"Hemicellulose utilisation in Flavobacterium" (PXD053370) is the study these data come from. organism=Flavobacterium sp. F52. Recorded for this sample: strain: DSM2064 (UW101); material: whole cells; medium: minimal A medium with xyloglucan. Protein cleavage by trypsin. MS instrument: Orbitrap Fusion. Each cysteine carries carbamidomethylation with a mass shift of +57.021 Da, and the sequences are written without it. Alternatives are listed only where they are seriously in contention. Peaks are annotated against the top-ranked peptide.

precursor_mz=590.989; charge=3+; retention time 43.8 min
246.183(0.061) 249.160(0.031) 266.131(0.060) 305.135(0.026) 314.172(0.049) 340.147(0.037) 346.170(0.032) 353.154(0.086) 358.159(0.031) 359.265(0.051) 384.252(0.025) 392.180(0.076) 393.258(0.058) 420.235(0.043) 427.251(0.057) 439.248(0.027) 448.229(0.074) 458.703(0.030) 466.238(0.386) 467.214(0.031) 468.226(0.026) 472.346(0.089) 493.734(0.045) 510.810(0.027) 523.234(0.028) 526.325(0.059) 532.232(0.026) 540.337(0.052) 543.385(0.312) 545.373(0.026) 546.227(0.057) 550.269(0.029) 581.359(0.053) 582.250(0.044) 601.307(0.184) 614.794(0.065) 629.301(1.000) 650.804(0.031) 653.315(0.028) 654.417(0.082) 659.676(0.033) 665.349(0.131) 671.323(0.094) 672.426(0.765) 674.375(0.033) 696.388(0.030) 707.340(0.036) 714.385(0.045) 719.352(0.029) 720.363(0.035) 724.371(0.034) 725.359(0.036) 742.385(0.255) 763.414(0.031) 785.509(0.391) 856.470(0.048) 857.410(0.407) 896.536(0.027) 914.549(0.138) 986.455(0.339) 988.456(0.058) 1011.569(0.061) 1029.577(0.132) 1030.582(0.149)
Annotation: 246.183 (y2) | 314.172 (internal LEA) | 340.147 (internal LDE-H2O) | 353.154 (b3) | 358.159 (internal LDE) | 359.265 (y3) | 384.252 (y7-H2O^2) | 392.180 (internal YLD) | 393.258 (y7^2) | 427.251 (internal LEAL) | 448.229 (b4-H2O) | 466.238 (b4) | 472.346 (y4) | 493.734 (b8^2) | 543.385 (y5) | 550.269 (b9^2) | 601.307 (a5) | 614.794 (b10^2) | 629.301 (b5) | 654.417 (y6-H2O) | 672.426 (y6) | 714.385 (a6) | 724.371 (b6-H2O) | 725.359 (b6-NH3) | 742.385 (b6) | 785.509 (y7) | 857.410 (b7) | 896.536 (y8-H2O) | 914.549 (y8) | 986.455 (b8) | 1011.569 (y9-H2O) | 1029.577 (y9) | 1030.582 (y9 13C)
Match: HQSLYLDELEALLVK
Probability correct: 0.99
Lower-ranked matches: n/a
Mods: none; Chemical formula: C81H131N19O25; Monoisotopic mass: 1769.9564 Da; Intensity explained: 81%; Backbone bonds with an ion: 11 of 14; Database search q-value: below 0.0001; Precursor neutral mass: 1769.945 Da; Order not shown by the fragments: H1-S3, V14-K15